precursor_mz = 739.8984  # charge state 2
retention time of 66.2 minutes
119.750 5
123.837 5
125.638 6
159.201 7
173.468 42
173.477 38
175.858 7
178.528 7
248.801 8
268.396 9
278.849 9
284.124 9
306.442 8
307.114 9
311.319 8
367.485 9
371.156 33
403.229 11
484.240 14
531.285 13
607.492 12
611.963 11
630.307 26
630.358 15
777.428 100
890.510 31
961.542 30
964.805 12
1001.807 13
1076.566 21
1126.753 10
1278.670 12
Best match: ISTTDAIFVQRDL, near certain, 99%
Modified residues: none; Matched intensity: 42%; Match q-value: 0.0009; Source protein: Plasminogen activator inhibitor 1 (SERPINE1, P05121); Residues: 114-126; Organism: Homo sapiens
Fragment annotation: y6 777.428, y7 890.510, y8 961.542, b10 1076.566, y5 630.358, y4 531.285, y11 1278.670, y3 403.229

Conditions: Sample: Homo sapiens. Sample details: material: B lymphoblastoid cells (EBV-transformed), HLA-DQ8 immunopurified peptides; extract: anti-HLA-DQ immunoaffinity, acid elution. No protease was used to prepare these peptides. The mass spectrometer used for acquisition was Orbitrap Fusion.